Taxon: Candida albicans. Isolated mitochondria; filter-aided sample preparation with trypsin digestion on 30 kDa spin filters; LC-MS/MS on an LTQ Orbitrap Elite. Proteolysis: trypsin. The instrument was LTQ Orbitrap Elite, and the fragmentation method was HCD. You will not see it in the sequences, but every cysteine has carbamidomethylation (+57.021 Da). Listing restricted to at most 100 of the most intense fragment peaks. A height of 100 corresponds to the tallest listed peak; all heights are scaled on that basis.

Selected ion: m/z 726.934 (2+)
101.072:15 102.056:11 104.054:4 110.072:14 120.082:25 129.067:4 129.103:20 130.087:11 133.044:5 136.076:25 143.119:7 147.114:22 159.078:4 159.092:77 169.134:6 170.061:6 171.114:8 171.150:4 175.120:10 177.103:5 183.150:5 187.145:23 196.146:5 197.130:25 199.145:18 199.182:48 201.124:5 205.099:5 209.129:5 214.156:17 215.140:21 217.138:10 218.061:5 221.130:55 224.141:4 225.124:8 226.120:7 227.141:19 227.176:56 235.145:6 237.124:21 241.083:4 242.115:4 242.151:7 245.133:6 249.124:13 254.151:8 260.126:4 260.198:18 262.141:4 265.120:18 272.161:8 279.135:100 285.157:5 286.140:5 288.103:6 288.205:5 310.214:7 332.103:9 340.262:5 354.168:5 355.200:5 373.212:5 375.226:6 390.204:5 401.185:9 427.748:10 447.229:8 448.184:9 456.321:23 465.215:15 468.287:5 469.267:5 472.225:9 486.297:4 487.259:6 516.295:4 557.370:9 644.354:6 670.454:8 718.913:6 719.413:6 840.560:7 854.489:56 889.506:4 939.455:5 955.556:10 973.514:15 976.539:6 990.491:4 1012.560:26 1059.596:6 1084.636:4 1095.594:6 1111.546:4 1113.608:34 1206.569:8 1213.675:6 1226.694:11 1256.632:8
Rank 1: LLITGTPLQNNLR (0.99)
Mods: none | Intensity explained: 26% | Backbone bonds with an ion: 8 of 12 | Source protein: Chromatin-remodeling ATPase (CAALFM_C107340WA, A0A1D8PE13) | Protein positions: 285-297 | Species: Candida albicans | Precursor neutral mass: 1451.853 Da | Residues whose order the peaks leave open: G5-T6, P7-L8
Peak identities:
175.120  y1
288.205  y2
516.295  y4
644.354  y5
854.489  y7
427.748  y7^2
1012.560  y9
1113.608  y10
1226.694  y11
227.176  b2
340.262  b3
469.267  y8-H2O^2
1095.594  y10-H2O
199.182  a2
242.115  internal-TGT-H2O
254.151  internal-ITG-H2O
260.126  internal-TGT
272.161  internal-ITG
373.212  internal-ITGT
101.072  imm. Q
Probably co-isolated: QLEEDGIITPVLK, 2+, precursor 727.91. Ions: y1 147.114, b2 242.151, y2 260.198, y4 456.321, y5 557.370, y6 670.454, y8 840.560, y10 1084.636, y11 1213.675